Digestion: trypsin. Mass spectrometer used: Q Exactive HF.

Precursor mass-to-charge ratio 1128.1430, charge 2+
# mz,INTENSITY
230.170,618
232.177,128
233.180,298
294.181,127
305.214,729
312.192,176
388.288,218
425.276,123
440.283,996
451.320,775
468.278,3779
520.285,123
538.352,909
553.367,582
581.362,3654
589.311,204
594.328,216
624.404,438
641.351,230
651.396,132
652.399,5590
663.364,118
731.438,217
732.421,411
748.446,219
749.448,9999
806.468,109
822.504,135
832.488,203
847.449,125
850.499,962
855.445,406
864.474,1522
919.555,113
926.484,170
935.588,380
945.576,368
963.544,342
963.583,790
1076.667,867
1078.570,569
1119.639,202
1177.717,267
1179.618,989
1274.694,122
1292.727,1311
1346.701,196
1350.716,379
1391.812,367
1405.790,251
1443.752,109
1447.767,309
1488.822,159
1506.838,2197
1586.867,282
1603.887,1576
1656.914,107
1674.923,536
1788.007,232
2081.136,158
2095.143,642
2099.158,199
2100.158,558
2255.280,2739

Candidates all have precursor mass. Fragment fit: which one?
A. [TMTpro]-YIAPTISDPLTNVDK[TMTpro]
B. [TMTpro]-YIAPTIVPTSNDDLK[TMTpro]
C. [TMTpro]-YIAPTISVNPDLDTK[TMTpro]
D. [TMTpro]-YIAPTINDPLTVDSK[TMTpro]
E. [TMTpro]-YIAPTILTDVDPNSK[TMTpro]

[TMTpro]-YIAPTILTDVDPNSK[TMTpro], option E.

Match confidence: 0.99
Ions assigned: 749.448 b4; 652.399 b3; 468.278 b1; 581.362 b2; 2255.280 precursor; 1506.838 b11; 1603.887 b12; 864.474 y5; 440.283 a1; 1179.618 y8; 850.499 b5; 538.352 y2; 1076.667 b7; 963.583 b6; 451.320 y1; 305.214 intact tag; 553.367 a2; 1078.570 y7; 1674.923 y13; 624.404 a3; 732.421 y4-17; 935.588 a6; 945.576 b6-18; 1391.812 b10; 963.544 y6; 1586.867 y12-17; 1177.717 b8; 1405.790 y10; 1788.007 y14; 641.351 internal-PTILTD; 731.438 b4-18; 832.488 b5-18; 1119.639 precursor-17^2; 312.192 internal-PTI; 1488.822 b11-18; 822.504 a5; 294.181 internal-PTI-18; 847.449 y5-17; 425.276 internal-PTIL; 1274.694 y9-18; 1656.914 y13-18